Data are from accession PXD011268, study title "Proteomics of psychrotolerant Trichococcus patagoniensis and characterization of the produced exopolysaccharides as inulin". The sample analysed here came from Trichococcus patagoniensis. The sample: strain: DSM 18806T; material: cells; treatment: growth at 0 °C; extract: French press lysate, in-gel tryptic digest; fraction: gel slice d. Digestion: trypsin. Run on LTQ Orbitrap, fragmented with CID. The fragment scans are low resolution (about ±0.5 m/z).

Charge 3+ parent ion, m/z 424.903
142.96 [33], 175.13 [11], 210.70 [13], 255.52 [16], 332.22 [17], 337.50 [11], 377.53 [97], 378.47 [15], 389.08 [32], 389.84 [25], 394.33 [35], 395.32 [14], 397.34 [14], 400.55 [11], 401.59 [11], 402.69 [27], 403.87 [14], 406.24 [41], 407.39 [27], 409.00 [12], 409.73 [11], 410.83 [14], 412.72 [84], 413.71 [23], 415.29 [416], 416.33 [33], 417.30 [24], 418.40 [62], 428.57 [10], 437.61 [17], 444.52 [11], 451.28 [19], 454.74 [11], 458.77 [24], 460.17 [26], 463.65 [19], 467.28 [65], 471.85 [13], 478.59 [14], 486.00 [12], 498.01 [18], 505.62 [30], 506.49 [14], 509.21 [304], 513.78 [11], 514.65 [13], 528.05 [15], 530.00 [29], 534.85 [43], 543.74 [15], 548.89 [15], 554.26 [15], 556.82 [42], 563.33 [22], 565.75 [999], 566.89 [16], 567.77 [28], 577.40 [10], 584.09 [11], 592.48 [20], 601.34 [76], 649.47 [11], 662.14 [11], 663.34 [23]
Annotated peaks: y7^2 = 394.33, y8^2 +E = 458.77, y9^2 +T = 509.21, y10^2 +I = 565.75, y10^3 = 377.53, y11^2 +A = 601.34, b2 +AA = 142.96, b8-18^2 = 412.72
Likeliest peptide: AAITEAREQGVK (confident)
PTMs: none
Monoisotopic mass: 1271.6834 Da
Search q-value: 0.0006
Protein match: Sugar-phosphatase (C8U37_11727, A0A2T5IF16)
Protein positions: 27-38
Species: Trichococcus patagoniensis
Measured neutral mass: 1271.687 Da